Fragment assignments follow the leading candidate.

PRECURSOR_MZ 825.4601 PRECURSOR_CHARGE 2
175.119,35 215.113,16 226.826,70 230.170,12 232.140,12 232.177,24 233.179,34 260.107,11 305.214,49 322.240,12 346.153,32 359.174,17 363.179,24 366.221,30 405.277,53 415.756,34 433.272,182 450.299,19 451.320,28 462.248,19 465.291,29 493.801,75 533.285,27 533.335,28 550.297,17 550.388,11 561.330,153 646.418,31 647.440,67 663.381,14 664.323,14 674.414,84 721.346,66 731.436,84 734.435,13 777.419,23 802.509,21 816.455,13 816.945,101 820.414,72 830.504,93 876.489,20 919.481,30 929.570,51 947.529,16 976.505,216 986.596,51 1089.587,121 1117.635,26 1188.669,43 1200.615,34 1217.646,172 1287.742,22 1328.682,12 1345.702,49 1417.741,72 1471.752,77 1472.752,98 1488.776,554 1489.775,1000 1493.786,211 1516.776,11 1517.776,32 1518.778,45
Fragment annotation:
- y1, 175.12
- y2-NH3, 215.11
- y2, 232.14
- internal-GMA, 260.11
- whole tag, 305.21
- y3-NH3, 346.15
- internal-VGMA, 359.17
- y3, 363.18
- a1, 405.28
- b1, 433.27
- y4, 462.25
- y5, 533.29
- a2, 533.34
- b2, 561.33
- a3, 646.42
- y6, 664.32
- b3, 674.41
- y7, 721.35
- b4, 731.44
- a5, 802.51
- prec-H2O++, 816.46
- prec-NH3++, 816.95
- y8, 820.41
- b5, 830.50
- y9, 919.48
- b6, 929.57
- y10, 976.51
- b7, 986.60
- y11, 1089.59
- b8, 1117.64
- b9, 1188.67
- y12-NH3, 1200.62
- y12, 1217.65
- b10, 1287.74
Putative IDs:
1. (tmtpro)-QQIGVVGMAVMGR: 0.99
Modified residues: a TMTpro tag on the N-terminus | Molecular formula: C64[13C]7H125N19[15N]2O19S2 | Intensity explained: 42% | Cleavages seen: 12 of 12 | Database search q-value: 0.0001

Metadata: Enzymatic digestion was performed using trypsin. Acquisition instrument: Orbitrap Fusion Lumos.